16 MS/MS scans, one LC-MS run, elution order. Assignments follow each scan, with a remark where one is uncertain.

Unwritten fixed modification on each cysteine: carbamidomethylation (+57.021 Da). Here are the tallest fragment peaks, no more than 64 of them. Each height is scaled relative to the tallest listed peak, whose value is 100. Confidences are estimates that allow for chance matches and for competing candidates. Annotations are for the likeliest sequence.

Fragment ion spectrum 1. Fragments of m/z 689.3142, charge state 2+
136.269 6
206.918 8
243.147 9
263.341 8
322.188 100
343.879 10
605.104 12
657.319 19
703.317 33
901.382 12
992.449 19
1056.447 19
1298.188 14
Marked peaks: y(2) +FR (322.188), y(5) +HED (703.317), b(2) +KN (243.147), b(9) (1056.447), y(7)-CH4SO (901.382), b(9)-CH4SO (992.449), prec-CH4SO 2+ (657.319)
First choice: KNGLM[+15.9949]DHEDFR (prob. 90%)
Modified residues: oxidation on M5
Theoretical neutral mass: 1376.6143 Da
Mass error: -0.3 ppm
Source protein: Alpha-actinin-2 (Actn2, Q9JI91)
Taxon: Mus musculus
Measured neutral mass: 1376.614 Da

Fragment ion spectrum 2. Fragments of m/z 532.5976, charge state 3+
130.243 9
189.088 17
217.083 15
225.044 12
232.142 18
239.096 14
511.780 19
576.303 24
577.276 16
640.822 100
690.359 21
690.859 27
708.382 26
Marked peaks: y(2) +GR (232.142), y(6) (708.382), y(9) 2+ +SAR (511.780), y(10) 2+ +E (576.303), y(11) 2+ +E (640.822), y(12) 2+ +V (690.359), b(2) +DT (217.083), a(2) (189.088), y(12) 2+ isotope (690.859)
First choice: DTVEESARPHLEGR (prob. 90%)
Modified residues: none
Theoretical neutral mass: 1594.7699 Da
Mass error: +0.6 ppm
Source protein: NADH:ubiquinone oxidoreductase core subunit V3 (Ndufv3, Q3U422)
Taxon: Mus musculus
Measured neutral mass: 1594.771 Da

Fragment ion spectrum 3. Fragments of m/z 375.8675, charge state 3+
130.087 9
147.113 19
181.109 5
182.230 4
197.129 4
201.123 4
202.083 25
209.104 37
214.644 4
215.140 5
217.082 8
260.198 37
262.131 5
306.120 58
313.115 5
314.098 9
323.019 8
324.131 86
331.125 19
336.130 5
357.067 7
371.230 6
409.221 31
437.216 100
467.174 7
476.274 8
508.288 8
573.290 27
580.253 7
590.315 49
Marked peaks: y(1) +K (147.113), y(2) +L (260.198), y(4) +SE (476.274), y(5) +N (590.315), b(2) +HA (209.104), b(3) +D (324.131), b(4) +L (437.216), y(1)-NH3 (130.087), y(3)-H2O (371.230), y(5)-NH3 (573.290), b(3)-H2O (306.120), a(2) (181.109), a(4) (409.221), int NS (202.083), int SE (217.082), int NSE-H2O (313.115), int NSE (331.125)
First choice: HADLVNSELK (prob. 99%)
Modified residues: none
Theoretical neutral mass: 1124.5826 Da
Mass error: -1.7 ppm
Source protein: Nebulin (Neb, A0A571BF58)
Taxon: Mus musculus
Measured neutral mass: 1124.581 Da

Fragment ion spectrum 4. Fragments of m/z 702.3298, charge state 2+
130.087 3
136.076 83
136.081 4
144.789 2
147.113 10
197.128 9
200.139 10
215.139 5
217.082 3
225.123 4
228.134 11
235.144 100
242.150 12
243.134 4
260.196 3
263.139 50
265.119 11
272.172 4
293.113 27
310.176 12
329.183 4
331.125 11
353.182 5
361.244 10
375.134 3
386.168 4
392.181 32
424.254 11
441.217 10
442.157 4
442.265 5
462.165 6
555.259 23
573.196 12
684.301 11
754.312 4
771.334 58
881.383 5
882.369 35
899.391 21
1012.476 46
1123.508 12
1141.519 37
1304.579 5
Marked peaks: y(1) +K (147.113), y(2) +Y (310.176), y(3) +M (441.217), y(4) +N (555.259), y(5) +E (684.301), y(6) +S (771.334), y(6) 2+ (386.168), y(7) +Q (899.391), y(8) +L (1012.476), y(9) +E (1141.519), y(10) +Y (1304.579), b(2) +VY (263.139), b(3) +E (392.181), y(1)-NH3 (130.087), y(6)-NH3 (754.312), y(7)-H2O (881.383), y(7)-NH3 (882.369), y(9)-H2O (1123.508), a(2) (235.144), int EL-CO (215.139), int SE (217.082), int EL-H2O (225.123), int LQ (242.150), int EL (243.134), int YE-CO (265.119), int YE (293.113), int LQS (329.183), int SEN (331.125), int ENM (375.134), int SENM (462.165), imm. Y (136.076)
First choice: VYELQSENMYK (prob. 99%)
Modified residues: none
Theoretical neutral mass: 1402.6439 Da
Mass error: +0.8 ppm
Source protein: Nebulin (Neb, A0A571BF58)
Taxon: Mus musculus
Measured neutral mass: 1402.645 Da

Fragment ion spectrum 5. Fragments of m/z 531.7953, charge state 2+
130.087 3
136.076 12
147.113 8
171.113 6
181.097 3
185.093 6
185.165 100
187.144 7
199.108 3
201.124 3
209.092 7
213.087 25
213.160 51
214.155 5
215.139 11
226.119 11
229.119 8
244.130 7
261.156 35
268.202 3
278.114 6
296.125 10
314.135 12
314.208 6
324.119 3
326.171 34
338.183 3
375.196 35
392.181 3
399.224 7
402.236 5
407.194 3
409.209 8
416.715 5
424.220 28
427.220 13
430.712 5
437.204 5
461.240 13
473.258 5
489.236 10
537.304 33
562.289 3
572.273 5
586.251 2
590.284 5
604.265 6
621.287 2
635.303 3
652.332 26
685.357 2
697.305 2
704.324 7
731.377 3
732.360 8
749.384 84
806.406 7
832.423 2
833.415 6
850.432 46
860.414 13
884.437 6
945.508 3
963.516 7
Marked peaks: y(1) +K (147.113), y(2) +N (261.156), y(3) +Y (424.220), y(4) +L (537.304), y(5) +D (652.332), y(6) +P (749.384), y(6) 2+ (375.196), y(7) +T (850.432), y(8) +L (963.516), b(2) +VL (213.160), b(3) +T (314.208), y(1)-NH3 (130.087), y(2)-NH3 (244.130), y(3)-NH3 (407.194), y(5)-NH3 (635.303), y(6)-H2O (731.377), y(6)-NH3 (732.360), y(7)-H2O (832.423), y(7)-H2O 2+ (416.715), y(8)-H2O (945.508), y(8)-H2O 2+ (473.258), a(2) (185.165), int TP-CO (171.113), int TP-H2O (181.097), int PD-CO (185.093), int LT-CO (187.144), int TP (199.108), int DL-CO (201.124), int PD (213.087), int LT (215.139), int DL (229.119), int YN (278.114), int TPD-H2O (296.125), int TPD (314.135), int PDL (326.171), int DLY (392.181), int LTPD (427.220), int PDLY (489.236), imm. Y (136.076)
First choice: VLTPDLYNK (prob. 99%)
Modified residues: none
Theoretical neutral mass: 1061.5757 Da
Mass error: +0.3 ppm
Source protein: Creatine kinase M-type (Ckm, P07310)
Taxon: Mus musculus
Measured neutral mass: 1061.576 Da

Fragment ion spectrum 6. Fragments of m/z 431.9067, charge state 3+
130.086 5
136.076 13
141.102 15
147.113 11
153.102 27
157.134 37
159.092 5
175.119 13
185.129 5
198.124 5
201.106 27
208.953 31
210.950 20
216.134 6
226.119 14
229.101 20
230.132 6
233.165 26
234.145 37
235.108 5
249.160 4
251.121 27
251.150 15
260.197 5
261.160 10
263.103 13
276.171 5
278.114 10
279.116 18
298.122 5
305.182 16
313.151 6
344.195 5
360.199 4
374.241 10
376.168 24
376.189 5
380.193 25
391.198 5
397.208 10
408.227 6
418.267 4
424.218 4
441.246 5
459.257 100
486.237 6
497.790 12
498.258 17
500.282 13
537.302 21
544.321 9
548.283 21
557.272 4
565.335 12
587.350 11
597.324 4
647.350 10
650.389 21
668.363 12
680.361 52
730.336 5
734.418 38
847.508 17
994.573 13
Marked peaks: y(1) +K (147.113), y(2) +S (234.145), y(4) +PQ (459.257), y(4) 2+ (230.132), y(5) +K (587.350), y(6) +F (734.418), y(7) +I (847.508), y(8) +F (994.573), y(8) 2+ (497.790), y(10) 3+ +PM (408.227), y(1)-NH3 (130.086), y(2)-H2O (216.134), y(3)-H2O (344.195), y(4)-H2O (441.246), a(2) (141.102), int PQS (313.151), int PMF (376.168)
First choice: APMFIFKPQSK (prob. 99%)
Modified residues: none
Theoretical neutral mass: 1292.6951 Da
Mass error: +2.4 ppm
Source protein: Myotilin (Myot, Q9JIF9)
Taxon: Mus musculus
Measured neutral mass: 1292.698 Da

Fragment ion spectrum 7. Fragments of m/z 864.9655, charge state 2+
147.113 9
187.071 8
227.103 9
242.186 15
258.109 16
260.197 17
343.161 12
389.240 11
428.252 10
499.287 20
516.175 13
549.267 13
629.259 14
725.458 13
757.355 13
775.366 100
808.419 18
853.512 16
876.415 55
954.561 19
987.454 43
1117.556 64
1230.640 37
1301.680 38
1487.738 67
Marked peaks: y(1) +K (147.113), y(2) +I (260.197), y(3) +E (389.240), y(4) +C (549.267), y(6) +PE (775.366), y(7) +T (876.415), y(9) +LQ (1117.556), y(10) +L (1230.640), y(11) +A (1301.680), y(13) +GE (1487.738), y(14) 2+ +K (808.419), b(2) +LK (242.186), b(4) +GE (428.252), b(5) +A (499.287), b(7) +LL (725.458), b(8) +Q (853.512), b(9) +T (954.561), y(6)-H2O (757.355), y(8)-NH3 (987.454), int GE (187.071), int PE (227.103), int GEA (258.109), int PECE (516.175), int PECEI (629.259)
First choice: LKGEALLQTPECEIK (prob. 99%)
Modified residues: only the fixed ones
Theoretical neutral mass: 1727.9128 Da
Mass error: +2.1 ppm
Source protein: Titin (Ttn, A2ASS6)
Taxon: Mus musculus
Measured neutral mass: 1727.916 Da

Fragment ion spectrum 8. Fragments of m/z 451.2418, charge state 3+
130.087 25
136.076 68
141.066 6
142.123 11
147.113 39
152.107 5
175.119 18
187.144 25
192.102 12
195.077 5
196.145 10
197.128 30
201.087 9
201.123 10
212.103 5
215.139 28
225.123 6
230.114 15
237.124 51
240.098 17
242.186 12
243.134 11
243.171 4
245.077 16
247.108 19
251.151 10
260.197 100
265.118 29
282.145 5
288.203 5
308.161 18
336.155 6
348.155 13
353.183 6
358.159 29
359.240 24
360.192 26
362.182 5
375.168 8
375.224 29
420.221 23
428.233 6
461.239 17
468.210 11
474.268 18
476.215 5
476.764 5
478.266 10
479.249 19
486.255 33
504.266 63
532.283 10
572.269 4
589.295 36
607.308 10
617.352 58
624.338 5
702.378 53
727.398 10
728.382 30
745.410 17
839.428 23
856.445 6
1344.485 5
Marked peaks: y(1) +K (147.113), y(2) +L (260.197), y(3) +D (375.224), y(4) +E (504.266), y(5) +L (617.352), y(6) +Q (745.410), b(2) +LT (215.139), b(4) +YT (479.249), b(5) +Q (607.308), y(1)-NH3 (130.087), y(2)-H2O (242.186), y(2)-NH3 (243.171), y(4)-H2O (486.255), y(6)-H2O (727.398), y(6)-NH3 (728.382), y(7)-NH3 (856.445), y(7)-H2O 2+ (428.233), b(2)-H2O (197.128), b(3)-H2O (360.192), b(4)-H2O (461.239), b(5)-H2O (589.295), a(2) (187.144), int TQ-H2O (212.103), int LE-H2O (225.123), int TQ (230.114), int TY-CO (237.124), int LE (243.134), int ED (245.077), int TY-H2O (247.108), int TY (265.118), int LED (358.159), imm. Y (136.076)
First choice: LTYTQQLEDLK (prob. 99%)
Modified residues: none
Theoretical neutral mass: 1350.7031 Da
Mass error: +0.4 ppm
Source protein: Myosin-7 (Myh7, Q91Z83)
Taxon: Mus musculus
Measured neutral mass: 1350.704 Da

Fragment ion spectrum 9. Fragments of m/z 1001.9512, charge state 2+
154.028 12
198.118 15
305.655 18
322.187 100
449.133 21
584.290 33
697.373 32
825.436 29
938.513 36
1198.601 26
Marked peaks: y(5) (584.290), y(6) +L (697.373), y(7) +Q (825.436), y(8) +I (938.513), y(10) +ME (1198.601), b(4) (449.133)
First choice: M[+15.9949]EGDLNEMEIQLSHANR (prob. 90%)
Modified residues: oxidation on M1
Theoretical neutral mass: 2001.8884 Da
Mass error: -0.3 ppm
Measured neutral mass: 2001.888 Da

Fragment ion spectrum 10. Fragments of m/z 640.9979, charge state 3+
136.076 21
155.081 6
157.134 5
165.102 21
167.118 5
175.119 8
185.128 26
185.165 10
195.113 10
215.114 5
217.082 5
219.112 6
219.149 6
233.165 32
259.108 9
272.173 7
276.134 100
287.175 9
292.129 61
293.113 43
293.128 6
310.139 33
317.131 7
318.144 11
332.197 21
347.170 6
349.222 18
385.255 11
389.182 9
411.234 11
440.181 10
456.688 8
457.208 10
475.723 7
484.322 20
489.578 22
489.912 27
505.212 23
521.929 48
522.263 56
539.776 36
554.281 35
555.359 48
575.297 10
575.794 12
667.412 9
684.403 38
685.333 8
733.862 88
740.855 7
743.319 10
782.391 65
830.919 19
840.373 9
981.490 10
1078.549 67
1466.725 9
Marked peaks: y(1) +R (175.119), y(2) +P (272.173), y(3) +L (385.255), y(4) +V (484.322), y(5) +A (555.359), y(6) +E (684.403), y(7) 2+ +H (411.234), y(8) +C (981.490), y(9) +P (1078.549), y(9) 2+ (539.776), y(10) 2+ +A (575.297), y(12) 2+ +GY (685.333), y(13) +P (1466.725), y(13) 2+ (733.862), y(14) 2+ +P (782.391), y(14) 3+ (521.929), y(15) 2+ +P (830.919), y(15) 3+ (554.281), a(2) (233.165), int PG (155.081), int PP-CO (167.118), int PP (195.113), int GYA (292.129), int PGY (318.144), int PGYA (389.182), imm. Y (136.076), y(14) 3+ isotope (522.263), y(10) 2+ isotope (575.794)
First choice: FLPPPGYAPCHEAVLPR (prob. 99%)
Modified residues: only the fixed ones
Theoretical neutral mass: 1919.9716 Da
Mass error: +0.1 ppm
Source protein: Ryanodine receptor 1 (Ryr1, E9PZQ0)
Taxon: Mus musculus
Measured neutral mass: 1919.972 Da

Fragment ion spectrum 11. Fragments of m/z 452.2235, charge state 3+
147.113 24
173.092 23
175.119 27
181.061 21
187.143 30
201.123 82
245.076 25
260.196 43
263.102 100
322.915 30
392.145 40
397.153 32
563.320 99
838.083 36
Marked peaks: y(1) +K (147.113), y(2) +L (260.196), y(5) +AMT (563.320), b(2) +FD (263.102), b(3) +E (392.145), int TA (173.092), int VT (201.123), int DE (245.076)
First choice: FDEVTAEAMTLK (prob. 90%)
Modified residues: none
Theoretical neutral mass: 1353.6486 Da
Mass error: +0.0 ppm
Source protein: Titin (Ttn, A2ASS6)
Taxon: Mus musculus
Measured neutral mass: 1353.649 Da

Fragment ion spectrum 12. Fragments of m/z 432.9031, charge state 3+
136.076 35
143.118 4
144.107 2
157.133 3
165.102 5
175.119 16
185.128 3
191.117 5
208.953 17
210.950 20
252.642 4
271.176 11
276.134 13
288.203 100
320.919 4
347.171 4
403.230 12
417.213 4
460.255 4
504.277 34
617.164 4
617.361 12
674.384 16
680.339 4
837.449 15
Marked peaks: y(1) +R (175.119), y(2) +L (288.203), y(3) +D (403.230), y(4) +T (504.277), y(4) 2+ (252.642), y(5) +I (617.361), y(6) +G (674.384), y(7) +Y (837.449), b(2) +IA (185.128), b(4) +FQ (460.255), b(6) +YG (680.339), y(2)-NH3 (271.176), a(2) (157.133), int FQ (276.134), int AFQ (347.171), imm. Y (136.076)
First choice: IAFQYGITDLR (prob. 99%)
Modified residues: none
Theoretical neutral mass: 1295.6874 Da
Mass error: +0.1 ppm
Measured neutral mass: 1295.687 Da

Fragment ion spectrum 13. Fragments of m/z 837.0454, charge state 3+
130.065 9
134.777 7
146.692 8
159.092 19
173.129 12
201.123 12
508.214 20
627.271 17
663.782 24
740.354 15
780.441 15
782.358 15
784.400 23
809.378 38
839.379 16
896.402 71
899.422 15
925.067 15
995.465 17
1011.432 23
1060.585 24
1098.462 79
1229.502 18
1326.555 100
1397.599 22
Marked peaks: y(7) (782.358), y(8) +G (839.379), y(9) +G (896.402), y(10) +D (1011.432), y(11) +S (1098.462), y(12) +M (1229.502), y(13) +P (1326.555), y(13) 2+ (663.782), y(14) +A (1397.599), b(6) (627.271), b(7) +L (740.354), b(5)-H2O (508.214), b(8)-H2O (809.378), b(9)-H2O (995.465), int VT-CO (173.129), int VT (201.123), imm. W (159.092)
First choice: SDHSVTLSWVAPMSDGGGGLCGYR (prob. 90%)
Modified residues: only the fixed ones
Theoretical neutral mass: 2508.1162 Da
Mass error: -0.7 ppm
Source protein: Obscurin (Obscn, A2AAJ9)
Taxon: Mus musculus
Measured neutral mass: 2508.114 Da

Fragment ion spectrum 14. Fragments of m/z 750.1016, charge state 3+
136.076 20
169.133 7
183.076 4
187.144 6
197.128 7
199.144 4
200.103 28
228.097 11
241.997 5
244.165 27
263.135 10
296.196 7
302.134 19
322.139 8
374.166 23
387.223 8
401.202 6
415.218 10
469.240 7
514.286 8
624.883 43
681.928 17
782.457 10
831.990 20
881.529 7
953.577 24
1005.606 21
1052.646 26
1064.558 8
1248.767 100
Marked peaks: y(2) +PK (244.165), y(8) (953.577), y(9) +V (1052.646), y(11) +PV (1248.767), y(11) 2+ (624.883), y(14) 2+ +SDI (782.457), y(15) 2+ +V (831.990), y(16) 2+ +V (881.529), b(4) (374.166), b(3)-H2O (228.097), b(5)-H2O (469.240), int PV-CO (169.133), int PV (197.128), int VV (199.144), int AQ (200.103), int PVV (296.196), int VSD (302.134), int VVSD (401.202), int VSDI (415.218)
First choice: SSAQLVVSDIPVVLTRPLEPK (prob. 90%)
Modified residues: none
Theoretical neutral mass: 2247.2838 Da
Mass error: -0.4 ppm
Source protein: Obscurin (Obscn, A2AAJ9)
Taxon: Mus musculus
Measured neutral mass: 2247.283 Da

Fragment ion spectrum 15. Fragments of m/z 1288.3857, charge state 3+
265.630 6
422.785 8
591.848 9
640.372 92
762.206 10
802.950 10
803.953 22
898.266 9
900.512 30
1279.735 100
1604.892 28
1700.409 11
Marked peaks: y(8) (900.512), y(11) 2+ +PGK (591.848), y(12) +P (1279.735), y(12) 2+ (640.372), y(15) +PID (1604.892), y(15) 2+ (802.950)
First choice: VMAINLAGVGKPSLPSEPVVALDPIDPPGKPEVISVTR (prob. 60%) or something unlisted (prob. 40%)
Measured neutral mass: 3862.135 Da

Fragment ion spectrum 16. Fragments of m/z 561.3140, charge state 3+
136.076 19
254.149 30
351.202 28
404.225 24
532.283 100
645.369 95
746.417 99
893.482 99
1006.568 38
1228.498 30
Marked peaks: y(3) +QTR (404.225), y(4) +Q (532.283), y(5) +L (645.369), y(6) +T (746.417), y(7) +F (893.482), y(8) +L (1006.568), b(3)-H2O (254.149), imm. Y (136.076)
First choice: ASLYGAILFTLQQTR (prob. 90%)
Modified residues: none
Theoretical neutral mass: 1680.9199 Da
Mass error: +0.2 ppm
Source protein: Trimeric intracellular cation channel type A (Tmem38a, Q3TMP8)
Taxon: Mus musculus
Measured neutral mass: 1680.920 Da

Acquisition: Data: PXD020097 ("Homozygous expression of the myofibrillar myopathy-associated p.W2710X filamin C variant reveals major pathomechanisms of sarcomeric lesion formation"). The sample analysed here came from Mus musculus. Laser microdissection of type I and II soleus fiber sarcoplasm; formic acid lysis, reduction/alkylation, tryptic digestion; ~200 ng peptides on UltiMate 3000 nano LC coupled to Q Exactive, label-free DDA; Mascot search, spectral counting. Proteolytic enzyme: trypsin. MS used: Q Exactive.